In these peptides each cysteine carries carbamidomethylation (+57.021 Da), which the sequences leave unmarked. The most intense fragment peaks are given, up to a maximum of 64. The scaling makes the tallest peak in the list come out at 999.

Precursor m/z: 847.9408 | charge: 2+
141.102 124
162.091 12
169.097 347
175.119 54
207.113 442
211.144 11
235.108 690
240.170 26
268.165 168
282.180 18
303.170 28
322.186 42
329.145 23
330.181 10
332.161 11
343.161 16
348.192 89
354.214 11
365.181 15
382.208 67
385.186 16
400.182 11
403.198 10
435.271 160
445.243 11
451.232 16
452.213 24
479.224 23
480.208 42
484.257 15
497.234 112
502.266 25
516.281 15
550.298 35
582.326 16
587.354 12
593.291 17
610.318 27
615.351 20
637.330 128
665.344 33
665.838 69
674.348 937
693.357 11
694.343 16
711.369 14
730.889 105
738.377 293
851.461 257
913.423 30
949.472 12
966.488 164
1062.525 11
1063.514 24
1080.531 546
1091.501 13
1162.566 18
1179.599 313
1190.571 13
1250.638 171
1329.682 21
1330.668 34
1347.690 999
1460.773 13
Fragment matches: internal PA-CO at 141.102, internal PA at 169.097, y1 at 175.119, a2 at 207.113, internal IP at 211.144, b2 at 235.108, internal PAV at 268.165, internal IPA at 282.180, y2 at 322.186, internal VND at 329.145, b3-H2O at 330.181, internal NDL at 343.161, b3 at 348.192, internal PAVN at 382.208, internal AVND at 400.182, y3 at 435.271, b4 at 445.243, internal PAVND at 497.234, b5 at 516.281, y4 at 550.298, a6 at 587.354, internal PAVNDL at 610.318, b6 at 615.351, y5 at 637.330, y12-H2O++ at 665.344, y12-NH3++ at 665.838, y12++ at 674.348, y13++ at 730.889, y6 at 738.377, y7 at 851.461, y8 at 966.488, y9-H2O at 1062.525, y9-NH3 at 1063.514, y9 at 1080.531, y10-NH3 at 1162.566, y10 at 1179.599, y11 at 1250.638, y12-H2O at 1329.682, y12-NH3 at 1330.668, y12 at 1347.690, y13 at 1460.773
Match: SFIPAVNDLTSDLFR
Estimated confidence: 0.99
Modified residues: none; Elemental formula: C77H119N19O24; Monoisotopic mass: 1693.8675 Da; Intensity explained: 94%; Bonds covered: 13 of 14; Protein: HAUS augmin-like complex subunit 1 (HAUS1, Q96CS2); Protein's organism: Homo sapiens; Observed mass: 1693.867 Da; Residues whose order the peaks leave open: S1-F2

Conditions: Organism(s): Homo sapiens. Fragmentation was done with HCD.